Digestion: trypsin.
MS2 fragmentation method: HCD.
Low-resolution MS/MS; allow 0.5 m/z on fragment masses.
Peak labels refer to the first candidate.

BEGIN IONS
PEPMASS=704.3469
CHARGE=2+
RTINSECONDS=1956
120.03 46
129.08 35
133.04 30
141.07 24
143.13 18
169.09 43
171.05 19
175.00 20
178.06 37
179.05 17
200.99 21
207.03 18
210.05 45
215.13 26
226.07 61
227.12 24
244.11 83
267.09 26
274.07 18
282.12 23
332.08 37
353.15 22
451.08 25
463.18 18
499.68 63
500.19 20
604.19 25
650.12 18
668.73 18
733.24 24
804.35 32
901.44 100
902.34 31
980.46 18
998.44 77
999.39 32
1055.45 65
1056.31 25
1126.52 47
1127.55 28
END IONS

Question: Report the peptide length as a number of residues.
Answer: Peptide length = 15 residues.

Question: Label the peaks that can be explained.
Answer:
mz,ion
901.44,y9
998.44,y10
1055.45,y11
499.68,y10^2
1126.52,y12
999.39,y10 13C
804.35,y8
902.34,y9 13C
1127.55,y12 13C
604.19,y6 or b7
451.08,y9^2
1056.31,y11 13C
733.24,y7
282.12,b3
353.15,b4
175.00,y1
980.46,y10-H2O

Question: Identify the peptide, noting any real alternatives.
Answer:
  [Acetyl]-AAPAGPPAEAAGTER, probability 99%

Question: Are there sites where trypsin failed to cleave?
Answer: None.